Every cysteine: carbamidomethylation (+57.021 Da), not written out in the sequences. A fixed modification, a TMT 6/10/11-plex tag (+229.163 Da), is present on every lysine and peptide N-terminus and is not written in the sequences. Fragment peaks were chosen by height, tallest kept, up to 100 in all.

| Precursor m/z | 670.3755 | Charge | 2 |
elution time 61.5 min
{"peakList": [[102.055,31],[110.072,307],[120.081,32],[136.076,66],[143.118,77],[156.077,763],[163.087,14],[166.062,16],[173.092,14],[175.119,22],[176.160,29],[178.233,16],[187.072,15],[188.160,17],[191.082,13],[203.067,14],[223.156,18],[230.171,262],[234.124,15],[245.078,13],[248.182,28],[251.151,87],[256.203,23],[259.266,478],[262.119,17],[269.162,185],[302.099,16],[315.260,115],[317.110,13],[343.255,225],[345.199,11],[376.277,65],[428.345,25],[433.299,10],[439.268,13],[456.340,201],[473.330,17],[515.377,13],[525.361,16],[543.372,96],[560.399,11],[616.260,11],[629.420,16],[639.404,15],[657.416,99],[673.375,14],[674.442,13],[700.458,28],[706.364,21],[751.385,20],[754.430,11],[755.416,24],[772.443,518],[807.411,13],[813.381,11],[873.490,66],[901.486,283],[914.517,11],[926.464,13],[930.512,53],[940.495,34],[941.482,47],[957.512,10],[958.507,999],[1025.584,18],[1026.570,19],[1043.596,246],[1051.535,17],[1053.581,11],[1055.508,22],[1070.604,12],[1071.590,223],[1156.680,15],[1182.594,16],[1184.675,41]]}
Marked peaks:
156.077  y1
269.162  y2
439.268  y4
343.255  b1
456.340  b2
543.372  b3
657.416  b4
772.443  b5
901.486  b6
958.507  b7
1071.590  b8
1184.675  b9
251.151  y2-H2O
525.361  b3-H2O
639.404  b4-H2O
754.430  b5-H2O
755.416  b5-NH3
940.495  b7-H2O
941.482  b7-NH3
1053.581  b8-H2O
315.260  a1
428.345  a2
515.377  a3
629.420  a4
873.490  a6
930.512  a7
1043.596  a8
1156.680  a9
187.072  internal EG
245.078  internal DE
302.099  internal DEG
317.110  internal SND
102.055  imm(E)
110.072  imm(H)
230.171  intact tag
Proposed peptide: ILSNDEGILH
Confidence in the match: near certain
Modifications: only the fixed ones; Formula: C56[13C]4H99N14[15N]O19; Matched intensity: 80%; Bond coverage: 9 of 9; Precursor neutral mass: 1338.736 Da; Residues whose order the peaks leave open: none

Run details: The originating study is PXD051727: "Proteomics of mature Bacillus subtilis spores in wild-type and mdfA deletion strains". Sample organism: Bacillus subtilis PY79. Sample details: strain: PY79; material: mature spores; extract: high pH reversed-phase peptide fraction; fraction: 2. The proteins were cleaved with trypsin. The spectra were recorded on Orbitrap Fusion.